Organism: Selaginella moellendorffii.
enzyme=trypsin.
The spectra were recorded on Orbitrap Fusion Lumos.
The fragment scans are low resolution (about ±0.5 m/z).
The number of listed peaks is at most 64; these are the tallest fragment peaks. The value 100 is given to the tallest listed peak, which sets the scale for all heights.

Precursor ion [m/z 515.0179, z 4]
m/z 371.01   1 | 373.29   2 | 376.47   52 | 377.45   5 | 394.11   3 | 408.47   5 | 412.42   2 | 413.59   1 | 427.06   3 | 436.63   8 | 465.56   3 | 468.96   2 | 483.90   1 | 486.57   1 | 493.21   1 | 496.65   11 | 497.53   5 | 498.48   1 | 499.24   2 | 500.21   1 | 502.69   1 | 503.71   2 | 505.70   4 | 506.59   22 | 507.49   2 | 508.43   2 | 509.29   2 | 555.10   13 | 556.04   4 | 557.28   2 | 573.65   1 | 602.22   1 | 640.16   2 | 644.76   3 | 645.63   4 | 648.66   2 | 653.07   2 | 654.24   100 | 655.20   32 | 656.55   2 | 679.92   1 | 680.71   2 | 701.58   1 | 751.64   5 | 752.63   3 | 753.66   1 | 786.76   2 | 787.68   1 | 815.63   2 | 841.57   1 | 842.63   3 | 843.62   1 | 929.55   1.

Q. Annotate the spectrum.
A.
751.64	y7
376.47	y7^2
653.07	y18^3
654.24	b12^2
436.63	b12^3
786.76	b15^2 +PPA
752.63	y7+i

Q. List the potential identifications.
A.
1. TPHESM[Oxidation]ASRPPVPPAIPEK (99%)

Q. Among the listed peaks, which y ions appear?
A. y7 and y18.

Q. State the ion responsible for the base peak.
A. For m/z 654.24, the assignment is b12^2: the first 12 residues (TPHESMASRPPV), charge 2+.